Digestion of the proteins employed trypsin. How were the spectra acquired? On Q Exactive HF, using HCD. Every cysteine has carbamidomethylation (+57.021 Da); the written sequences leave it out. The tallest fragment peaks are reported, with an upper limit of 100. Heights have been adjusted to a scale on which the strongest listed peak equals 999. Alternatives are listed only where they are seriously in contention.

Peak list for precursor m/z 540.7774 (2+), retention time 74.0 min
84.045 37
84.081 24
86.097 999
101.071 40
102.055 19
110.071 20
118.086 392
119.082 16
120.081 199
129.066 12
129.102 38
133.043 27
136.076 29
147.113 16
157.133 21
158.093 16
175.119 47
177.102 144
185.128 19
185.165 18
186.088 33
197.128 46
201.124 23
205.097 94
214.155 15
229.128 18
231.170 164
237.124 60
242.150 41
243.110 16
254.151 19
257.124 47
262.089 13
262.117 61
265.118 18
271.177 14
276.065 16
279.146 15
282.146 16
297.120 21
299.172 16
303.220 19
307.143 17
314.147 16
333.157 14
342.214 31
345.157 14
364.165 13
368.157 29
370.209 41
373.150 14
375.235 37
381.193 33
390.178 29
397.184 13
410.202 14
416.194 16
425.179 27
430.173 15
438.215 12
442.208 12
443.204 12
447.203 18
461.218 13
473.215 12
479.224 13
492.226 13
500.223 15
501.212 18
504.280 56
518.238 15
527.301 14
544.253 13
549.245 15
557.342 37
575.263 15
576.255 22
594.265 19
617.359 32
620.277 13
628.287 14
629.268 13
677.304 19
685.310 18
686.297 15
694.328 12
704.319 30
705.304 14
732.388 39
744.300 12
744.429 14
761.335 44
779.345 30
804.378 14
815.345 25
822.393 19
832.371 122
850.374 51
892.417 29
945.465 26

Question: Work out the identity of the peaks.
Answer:
118.086 y1
231.170 y2
205.097 b2
262.117 b3
594.265 b6
779.345 b9
850.374 b10
576.255 b6-H2O
704.319 b8-H2O
705.304 b8-NH3
761.335 b9-H2O
832.371 b10-H2O
945.465 b11-H2O
177.102 a2
129.066 int GA
157.133 int AL-CO
158.093 int GQ-CO
185.128 int AL
186.088 int GQ
242.150 int GAL
243.110 int GQG
257.124 int QGA
314.147 int GQGA
333.157 int FGQ
390.178 int GFGQ
84.045 imm(Q-NH3)
86.097 imm(L/I)
101.071 imm(Q)
120.081 imm(F)

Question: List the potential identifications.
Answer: GFGFGQGAGALV (confidence 0.99)

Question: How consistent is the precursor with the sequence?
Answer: Calculated m/z: 540.7773; error: +0.2 ppm.

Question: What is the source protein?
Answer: Cysteine and glycine-rich protein 1 (CSRP1, P21291), residues 179 to 190.

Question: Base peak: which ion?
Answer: m/z 86.097, ion imm(L/I), the immonium ion of leucine or isoleucine.

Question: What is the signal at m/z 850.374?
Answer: The peak at m/z 850.374 is the ion b10, which here means the first 10 residues (GFGFGQGAGA), charge 1+.